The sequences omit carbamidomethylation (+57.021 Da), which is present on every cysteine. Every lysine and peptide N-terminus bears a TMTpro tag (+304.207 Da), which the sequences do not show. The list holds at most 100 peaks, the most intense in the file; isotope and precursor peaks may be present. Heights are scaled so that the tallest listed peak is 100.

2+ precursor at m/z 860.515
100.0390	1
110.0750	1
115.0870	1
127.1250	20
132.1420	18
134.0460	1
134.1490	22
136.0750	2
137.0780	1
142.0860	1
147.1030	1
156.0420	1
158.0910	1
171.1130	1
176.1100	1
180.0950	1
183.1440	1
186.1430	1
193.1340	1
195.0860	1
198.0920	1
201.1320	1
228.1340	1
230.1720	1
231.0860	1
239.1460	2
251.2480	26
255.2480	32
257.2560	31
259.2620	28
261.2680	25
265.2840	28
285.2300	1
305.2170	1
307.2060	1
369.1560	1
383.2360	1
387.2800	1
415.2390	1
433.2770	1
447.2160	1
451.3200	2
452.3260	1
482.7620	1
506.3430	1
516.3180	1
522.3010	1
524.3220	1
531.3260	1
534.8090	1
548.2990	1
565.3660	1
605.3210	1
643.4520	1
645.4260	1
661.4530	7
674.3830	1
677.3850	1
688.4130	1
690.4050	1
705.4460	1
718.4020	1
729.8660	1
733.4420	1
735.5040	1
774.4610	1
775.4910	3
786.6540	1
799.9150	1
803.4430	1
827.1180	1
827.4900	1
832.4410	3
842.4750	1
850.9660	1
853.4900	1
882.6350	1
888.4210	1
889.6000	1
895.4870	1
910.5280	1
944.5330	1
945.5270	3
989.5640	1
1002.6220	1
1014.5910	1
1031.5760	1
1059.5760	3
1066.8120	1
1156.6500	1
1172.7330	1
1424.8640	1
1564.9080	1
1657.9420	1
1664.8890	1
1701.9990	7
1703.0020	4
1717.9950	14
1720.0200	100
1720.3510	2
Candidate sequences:
1. QDGLNLNPLK, 0.90
Modified residues: only the fixed ones; Molecular formula: C64[13C]14H132N16[15N]4O22; Monoisotopic mass: 1719.0176 Da; Intensity explained: 44%; Bond coverage: 8 of 9; Order not fixed by the main ion series: P8-L9
Peak annotations:
451.32: y1
661.45: y3
775.49: y4
1002.62: y6
1172.73: y8
433.28: b1
548.30: b2
605.32: b3
718.40: b4
832.44: b5
945.53: b6
1059.58: b7
690.41: a4
1031.58: a7
1720.02: precursor
127.13: reporter ion
132.14: reporter ion
134.15: reporter ion
452.33: y1 isotope

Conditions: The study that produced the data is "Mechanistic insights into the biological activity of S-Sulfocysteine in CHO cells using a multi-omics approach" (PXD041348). Species of origin: Cricetulus griseus. Conditions of this sample: run type: fraction series; strain: CHO-K1 GS; material: cells; extract: tryptic peptides, high pH reversed-phase fraction; fraction: fraction 3. The protease used was trypsin. Measurements were performed with timsTOF Pro as the instrument.